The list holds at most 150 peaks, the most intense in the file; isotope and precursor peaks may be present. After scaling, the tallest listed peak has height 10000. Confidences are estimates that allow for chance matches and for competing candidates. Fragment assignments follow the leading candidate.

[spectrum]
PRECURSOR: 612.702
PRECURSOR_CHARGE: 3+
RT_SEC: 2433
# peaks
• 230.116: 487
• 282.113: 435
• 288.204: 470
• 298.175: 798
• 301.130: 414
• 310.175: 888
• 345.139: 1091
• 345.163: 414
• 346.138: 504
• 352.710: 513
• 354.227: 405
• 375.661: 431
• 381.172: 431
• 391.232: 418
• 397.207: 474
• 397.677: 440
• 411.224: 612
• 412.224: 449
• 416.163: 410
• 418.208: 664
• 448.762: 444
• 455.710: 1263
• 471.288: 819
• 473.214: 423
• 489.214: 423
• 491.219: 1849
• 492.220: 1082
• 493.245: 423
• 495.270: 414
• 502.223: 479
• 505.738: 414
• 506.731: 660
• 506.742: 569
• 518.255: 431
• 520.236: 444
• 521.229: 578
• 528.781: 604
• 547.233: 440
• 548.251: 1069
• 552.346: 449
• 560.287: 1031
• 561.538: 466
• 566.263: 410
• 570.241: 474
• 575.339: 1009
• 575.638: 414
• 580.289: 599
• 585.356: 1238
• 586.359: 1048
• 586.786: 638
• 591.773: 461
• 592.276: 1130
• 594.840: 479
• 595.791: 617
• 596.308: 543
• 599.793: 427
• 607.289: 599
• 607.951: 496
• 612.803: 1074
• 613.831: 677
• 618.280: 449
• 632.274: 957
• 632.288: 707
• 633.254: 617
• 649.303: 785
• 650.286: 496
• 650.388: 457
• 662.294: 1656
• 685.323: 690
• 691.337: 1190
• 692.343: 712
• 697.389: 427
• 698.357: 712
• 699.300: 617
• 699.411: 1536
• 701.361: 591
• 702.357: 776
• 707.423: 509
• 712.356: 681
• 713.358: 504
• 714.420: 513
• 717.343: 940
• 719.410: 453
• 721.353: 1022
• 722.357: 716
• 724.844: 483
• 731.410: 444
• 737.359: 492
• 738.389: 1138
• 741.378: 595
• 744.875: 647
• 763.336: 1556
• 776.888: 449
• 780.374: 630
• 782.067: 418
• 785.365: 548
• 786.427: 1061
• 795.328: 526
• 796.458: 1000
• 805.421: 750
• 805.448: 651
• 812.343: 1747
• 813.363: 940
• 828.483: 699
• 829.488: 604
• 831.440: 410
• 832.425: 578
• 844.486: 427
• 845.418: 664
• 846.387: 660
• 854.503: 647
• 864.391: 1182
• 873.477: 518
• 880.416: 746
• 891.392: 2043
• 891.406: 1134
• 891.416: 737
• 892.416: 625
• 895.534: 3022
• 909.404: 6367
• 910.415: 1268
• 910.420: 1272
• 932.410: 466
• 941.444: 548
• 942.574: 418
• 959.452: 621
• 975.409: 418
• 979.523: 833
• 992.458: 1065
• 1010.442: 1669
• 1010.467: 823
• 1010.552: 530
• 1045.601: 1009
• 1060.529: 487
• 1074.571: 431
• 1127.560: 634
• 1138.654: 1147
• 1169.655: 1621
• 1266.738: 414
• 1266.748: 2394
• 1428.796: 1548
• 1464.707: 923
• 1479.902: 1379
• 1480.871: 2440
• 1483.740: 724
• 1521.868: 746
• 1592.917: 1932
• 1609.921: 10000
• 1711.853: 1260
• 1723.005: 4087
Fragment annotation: 310.175 y2 +YK; 699.411 y5 +YLL; 895.534 y7 +PV; 1010.552 y8 +D; 1138.654 y9 +K; 1266.748 y10 +K; 1480.871 y12 +TL; 1609.921 y13 +E; 1723.005 y14 +I; 471.288 b8^2+; 707.423 b12^2+; 391.232 y6-NH3^2+; 1592.917 y13-NH3; 796.458 y13-H2O^2+; 552.346 b5-H2O; 586.359 internal PVYLL
Sequences that fit: {"LIETLKKDPVYLLYK": "high"}
Mods: none
Elemental formula: C89H146N18O23
Calculated monoisotopic mass: 1835.0808 Da
Order not fixed by the main ion series: T4-L5, P9-V10, Y11-L12, Y14-K15

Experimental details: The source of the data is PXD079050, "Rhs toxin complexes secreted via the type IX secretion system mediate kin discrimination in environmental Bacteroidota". The biological source of the sample is Chryseobacterium nematophagum. Recorded for this sample: material: culture supernatant (secreted proteins); genotype: wild type; time: overnight culture; extract: TCA precipitation. The peptides result from digestion with trypsin. Spectrometer: timsTOF HT.